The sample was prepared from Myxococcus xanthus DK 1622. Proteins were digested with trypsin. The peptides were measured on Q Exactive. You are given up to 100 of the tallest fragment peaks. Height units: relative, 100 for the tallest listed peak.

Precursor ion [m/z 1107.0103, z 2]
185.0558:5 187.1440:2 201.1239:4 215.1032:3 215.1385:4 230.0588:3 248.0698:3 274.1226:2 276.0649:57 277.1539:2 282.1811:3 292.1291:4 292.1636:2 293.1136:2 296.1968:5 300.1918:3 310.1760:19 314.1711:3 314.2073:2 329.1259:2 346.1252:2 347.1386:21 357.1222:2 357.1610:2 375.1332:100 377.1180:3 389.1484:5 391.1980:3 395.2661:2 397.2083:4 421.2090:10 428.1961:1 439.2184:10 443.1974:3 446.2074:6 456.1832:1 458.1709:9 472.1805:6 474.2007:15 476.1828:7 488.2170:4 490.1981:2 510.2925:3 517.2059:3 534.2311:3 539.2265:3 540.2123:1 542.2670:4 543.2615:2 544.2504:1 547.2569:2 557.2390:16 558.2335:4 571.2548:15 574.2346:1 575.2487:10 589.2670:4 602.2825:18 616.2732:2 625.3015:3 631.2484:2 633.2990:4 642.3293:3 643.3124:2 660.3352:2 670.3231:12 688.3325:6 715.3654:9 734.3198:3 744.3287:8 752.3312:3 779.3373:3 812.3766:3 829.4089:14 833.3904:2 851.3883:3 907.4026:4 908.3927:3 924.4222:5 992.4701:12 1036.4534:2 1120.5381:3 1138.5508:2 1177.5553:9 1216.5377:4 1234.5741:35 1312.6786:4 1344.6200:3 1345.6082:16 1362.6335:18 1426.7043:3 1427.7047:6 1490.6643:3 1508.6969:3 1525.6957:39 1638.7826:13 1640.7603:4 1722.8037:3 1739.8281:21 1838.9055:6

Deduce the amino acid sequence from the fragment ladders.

Precursor m/z 1107.0103 at 2+ works out to 2212.006 Da neutral mass.

Take water plus a proton (19.018) as the start and read the y series from the C-terminus:
y2 310.1760: +291.1582 = a mass that would fit K + Y
y3 439.2184: +129.0424 = E
y4 602.2825: +163.0641 = Y
y5 715.3654: +113.0829 = L/I
y6 829.4089: +114.0435 = N
y7 992.4701: +163.0612 = Y
y8 1120.5381: +128.0680 = Q
y9 1177.5553: +57.0172 = G
y10 1234.5741: +57.0188 = G
y11 1362.6335: +128.0594 = Q
y12 1525.6957: +163.0622 = Y
y13 1638.7826: +113.0869 = L/I
y14 1739.8281: +101.0455 = T
y15 1838.9055: +99.0774 = V
Intact peptide (MH+) less the final y ion: 374.11 = a stretch of undetermined residues

b series | from N-terminus | start H+ (1.007):
b2 276.0649: +275.0576 = a mass that would fit C(+57.02) + D
b3 375.1332: +99.0683 = V
b4 474.2007: +99.0675 = V
b5 575.2487: +101.0480 = T
b6 688.3325: +113.0838 = L/I

So far the sequence reads (275.0576 Da)VVTLYQGGQYNLYE(291.1582 Da), with masses in place of the unread parts. Read L as L or I.

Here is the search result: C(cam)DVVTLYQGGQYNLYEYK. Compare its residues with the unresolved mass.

C(cam)D weighs 275.058, for the gap of 275.0576.
YK weighs 291.158, for the gap of 291.1582.
Its calculated mass is 2212.015 Da, and the precursor gives 2212.006.

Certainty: very high, 99%
Peak labels: y2 310.1760, y3 439.2184, y4 602.2825, y5 715.3654, y6 829.4089, y7 992.4701, y8 1120.5381, y9 1177.5553, y10 1234.5741, y11 1362.6335, y12 1525.6957, y13 1638.7826, y14 1739.8281, y15 1838.9055, b2 276.0649, b3 375.1332, b4 474.2007, b5 575.2487, b6 688.3325, y2-H2O 292.1636, y3-H2O 421.2090, y6-NH3 812.3766, y11-H2O 1344.6200, y11-NH3 1345.6082, y14-NH3 1722.8037, b3-H2O 357.1222, b5-H2O 557.2390, b6-H2O 670.3231, b7-H2O 833.3904, a2 248.0698, a3 347.1386, a4 446.2074, a5 547.2569, a6 660.3352, int. TL-CO 187.1440, int. VT 201.1239, int. DV 215.1032, int. TL 215.1385, int. LY 277.1539, int. VVT-H2O 282.1811, int. YQ 292.1291, int. YE 293.1136, int. VTL-H2O 296.1968, int. VVT 300.1918, int. DVV 314.1711, int. VTL 314.2073, int. YNL 391.1980